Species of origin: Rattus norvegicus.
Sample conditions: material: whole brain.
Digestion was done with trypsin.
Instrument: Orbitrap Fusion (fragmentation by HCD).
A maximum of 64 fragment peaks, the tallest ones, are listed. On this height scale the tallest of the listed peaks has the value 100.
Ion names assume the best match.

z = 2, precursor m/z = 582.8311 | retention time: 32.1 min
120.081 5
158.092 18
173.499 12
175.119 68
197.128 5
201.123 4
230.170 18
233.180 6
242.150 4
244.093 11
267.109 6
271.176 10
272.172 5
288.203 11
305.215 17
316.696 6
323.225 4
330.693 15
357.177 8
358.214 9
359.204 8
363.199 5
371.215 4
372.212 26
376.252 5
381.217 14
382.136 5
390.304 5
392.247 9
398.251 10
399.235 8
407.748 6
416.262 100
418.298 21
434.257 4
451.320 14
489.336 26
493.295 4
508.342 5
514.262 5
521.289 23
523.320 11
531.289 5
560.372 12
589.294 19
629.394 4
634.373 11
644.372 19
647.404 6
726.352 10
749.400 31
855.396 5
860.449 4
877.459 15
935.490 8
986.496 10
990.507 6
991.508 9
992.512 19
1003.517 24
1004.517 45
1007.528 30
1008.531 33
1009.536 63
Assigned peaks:
175.119,y1
288.203,y2
416.262,y3
531.289,y4
644.372,y5
392.247,b1
521.289,b2
634.373,b3
749.400,b4
877.459,b5
158.092,y1-NH3
271.176,y2-NH3
398.251,y3-H2O
399.235,y3-NH3
514.262,y4-NH3
493.295,a2
357.177,internal LDQ
305.215,cleaved tag
What it could be: {"(+304.21)-SELDQLR": 0.99}
Molecular formula: C43[13C]7H86N12[15N]2O17 | Calculated mass: 1163.6471 Da | Explained intensity: 39% | Bond coverage: 6 of 6 | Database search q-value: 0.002 | From protein: Guanine nucleotide-binding protein G(I)/G(S)/G(T) subunit beta-1 (Gnb1, P54311) | Residues: 2-8 | Taxon: Rattus norvegicus | Measured neutral mass: 1163.648 Da | Stretches of unproven order: none